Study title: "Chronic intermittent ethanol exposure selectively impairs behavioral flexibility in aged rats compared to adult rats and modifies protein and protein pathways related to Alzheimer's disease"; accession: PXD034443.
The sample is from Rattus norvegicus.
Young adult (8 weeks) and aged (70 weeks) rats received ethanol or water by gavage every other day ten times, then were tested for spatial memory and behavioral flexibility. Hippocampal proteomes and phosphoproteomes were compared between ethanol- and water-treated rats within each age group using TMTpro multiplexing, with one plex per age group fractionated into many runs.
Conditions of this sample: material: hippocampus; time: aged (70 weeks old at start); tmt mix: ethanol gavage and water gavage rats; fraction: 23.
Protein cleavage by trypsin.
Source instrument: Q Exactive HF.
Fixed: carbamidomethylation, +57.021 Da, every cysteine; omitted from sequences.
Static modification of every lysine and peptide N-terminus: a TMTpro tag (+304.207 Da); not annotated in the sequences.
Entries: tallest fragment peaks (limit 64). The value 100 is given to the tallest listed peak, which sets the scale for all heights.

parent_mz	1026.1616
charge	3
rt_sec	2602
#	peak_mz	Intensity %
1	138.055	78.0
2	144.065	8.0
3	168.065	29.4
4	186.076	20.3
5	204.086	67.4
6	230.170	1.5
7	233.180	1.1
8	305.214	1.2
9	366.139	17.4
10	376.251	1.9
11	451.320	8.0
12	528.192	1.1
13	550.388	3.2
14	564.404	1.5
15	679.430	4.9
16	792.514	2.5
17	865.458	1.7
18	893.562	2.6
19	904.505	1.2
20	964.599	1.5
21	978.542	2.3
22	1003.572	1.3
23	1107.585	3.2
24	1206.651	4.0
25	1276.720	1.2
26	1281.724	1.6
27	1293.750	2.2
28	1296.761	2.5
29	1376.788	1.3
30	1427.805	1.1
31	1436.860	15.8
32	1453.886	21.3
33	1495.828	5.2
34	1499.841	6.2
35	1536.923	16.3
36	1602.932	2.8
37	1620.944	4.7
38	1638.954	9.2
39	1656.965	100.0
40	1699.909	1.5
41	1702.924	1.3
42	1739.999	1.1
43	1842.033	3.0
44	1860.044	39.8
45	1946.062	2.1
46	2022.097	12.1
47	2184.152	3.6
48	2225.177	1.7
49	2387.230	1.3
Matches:
#1 AN(+1622.58)ATIEVK (probable)
Precursor error: +0.5 ppm | Protein match: Neuroplastin (Nptn, P97546) | Protein positions: 227-234 | Organism: Rattus norvegicus | Precursor neutral mass: 3075.463 Da
Peak identities: 138.055 HexNAc fragment oxonium | 144.065 HexNAc fragment oxonium | 168.065 HexNAc-2H2O oxonium | 186.076 HexNAc-H2O oxonium | 204.086 HexNAc oxonium | 305.214 intact tag | 366.139 HexHexNAc oxonium | 376.251 b1 | 451.320 y1 | 528.192 Hex2HexNAc oxonium | 550.388 y2 | 679.430 y3 | 792.514 y4 | 893.562 y5 | 904.505 b6 | 964.599 y6 | 1003.572 b7 | 1453.886 Y0 | 1656.965 Y1 | 1860.044 Y2 | 2022.097 Y3 | 2184.152 Y4